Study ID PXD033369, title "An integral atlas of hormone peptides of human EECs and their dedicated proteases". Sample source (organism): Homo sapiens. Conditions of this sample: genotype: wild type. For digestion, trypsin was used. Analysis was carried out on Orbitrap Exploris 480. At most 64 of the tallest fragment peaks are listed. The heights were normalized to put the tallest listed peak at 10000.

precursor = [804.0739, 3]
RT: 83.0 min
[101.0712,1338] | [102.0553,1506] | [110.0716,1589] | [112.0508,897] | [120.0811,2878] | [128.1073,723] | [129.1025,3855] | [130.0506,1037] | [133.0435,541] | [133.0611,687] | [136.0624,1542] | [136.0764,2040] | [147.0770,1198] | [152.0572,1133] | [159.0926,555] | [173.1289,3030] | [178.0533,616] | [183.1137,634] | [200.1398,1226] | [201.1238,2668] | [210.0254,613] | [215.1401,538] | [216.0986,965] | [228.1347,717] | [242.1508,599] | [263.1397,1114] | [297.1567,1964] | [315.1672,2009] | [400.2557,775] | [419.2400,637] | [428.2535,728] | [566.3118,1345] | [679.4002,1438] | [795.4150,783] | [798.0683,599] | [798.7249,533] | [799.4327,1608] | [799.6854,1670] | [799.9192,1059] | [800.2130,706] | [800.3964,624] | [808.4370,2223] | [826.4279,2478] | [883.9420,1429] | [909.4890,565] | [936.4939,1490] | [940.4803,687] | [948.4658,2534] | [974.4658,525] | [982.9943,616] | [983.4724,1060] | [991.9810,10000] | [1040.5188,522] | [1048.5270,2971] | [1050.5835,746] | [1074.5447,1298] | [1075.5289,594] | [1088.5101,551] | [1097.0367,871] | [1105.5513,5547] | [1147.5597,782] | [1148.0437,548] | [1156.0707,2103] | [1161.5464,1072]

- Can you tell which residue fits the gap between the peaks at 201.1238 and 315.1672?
  The spacing of 114.0434 matches asparagine (N), whose residue mass is 114.0429.

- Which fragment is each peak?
  101.0712,imm(Q)
102.0553,imm(E)
120.0811,imm(F)
173.1289,a2
183.1137,b2-18
200.1398,int NL-28
201.1238,b2
216.0986,int TN
228.1347,int NL
242.1508,int LQ
263.1397,y2
297.1567,b3-18
315.1672,b3
400.2557,a4
419.2400,y3
428.2535,b4
566.3118,y4
679.4002,y5
798.0683,precursor-18^3
808.4370,y6
826.4279,y13^2
883.9420,y14^2
936.4939,y7
948.4658,y15^2
983.4724,y16-17^2
991.9810,y16^2
1048.5270,y17^2
1074.5447,b18^2
1097.0367,y18-17^2
1105.5513,y18^2
1156.0707,y19^2

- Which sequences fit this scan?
  VTNLSEDTRETDLQELFRPF - very strong

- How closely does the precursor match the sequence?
  Compared with the calculated m/z (804.0677), the error amounts to +7.7 ppm.

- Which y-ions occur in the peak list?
  y2, y3, y4, y5, y6, y7, y13, y14, y15, y16, y17, y18 and y19.

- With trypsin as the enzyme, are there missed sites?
  Yes: after R9 (1 in all).